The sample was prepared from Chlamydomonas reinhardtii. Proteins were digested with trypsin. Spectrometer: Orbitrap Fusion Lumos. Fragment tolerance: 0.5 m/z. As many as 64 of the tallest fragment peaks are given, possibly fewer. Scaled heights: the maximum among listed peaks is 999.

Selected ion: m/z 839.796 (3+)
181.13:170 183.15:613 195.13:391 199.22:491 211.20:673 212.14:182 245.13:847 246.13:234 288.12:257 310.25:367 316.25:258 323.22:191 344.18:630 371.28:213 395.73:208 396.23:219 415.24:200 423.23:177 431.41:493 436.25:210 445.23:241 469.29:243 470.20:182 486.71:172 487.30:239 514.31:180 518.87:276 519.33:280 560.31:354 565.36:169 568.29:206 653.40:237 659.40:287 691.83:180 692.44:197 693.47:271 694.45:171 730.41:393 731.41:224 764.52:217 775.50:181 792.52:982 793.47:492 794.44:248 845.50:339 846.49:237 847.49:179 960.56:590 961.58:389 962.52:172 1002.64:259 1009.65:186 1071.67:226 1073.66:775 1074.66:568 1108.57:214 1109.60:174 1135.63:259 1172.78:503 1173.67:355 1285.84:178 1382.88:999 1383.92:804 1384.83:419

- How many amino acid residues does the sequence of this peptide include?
  23 residues long.

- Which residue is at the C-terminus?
  K, lysine.

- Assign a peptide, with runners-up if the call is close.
  GHKIEQVPM[+15.9949]VPLVLDDAVEGVKK (99%)

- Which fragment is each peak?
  {"195.13": "b_2", "323.22": "b_3", "431.41": "y_4", "436.25": "b_4", "445.23": "b_8^2", "518.87": "b_9^2", "560.31": "y_5", "565.36": "b_5", "568.29": "b_10^2", "659.40": "y_6", "691.83": "y_13^2", "693.47": "b_6", "730.41": "y_7", "731.41": "y_7 iso1", "764.52": "a_7", "775.50": "b_7-NH3 or y_21^3", "792.52": "b_7", "793.47": "b_7 iso1", "845.50": "y_8", "846.49": "y_8 iso1", "960.56": "y_9", "961.58": "y_9 iso1", "1073.66": "y_10", "1074.66": "y_10 iso1", "1135.63": "b_10", "1172.78": "y_11", "1173.67": "y_11 iso1", "1285.84": "y_12", "1382.88": "y_13", "1383.92": "y_13 iso1"}

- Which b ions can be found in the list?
  b2, b3, b4, b5, b6, b7, b8, b9 and b10.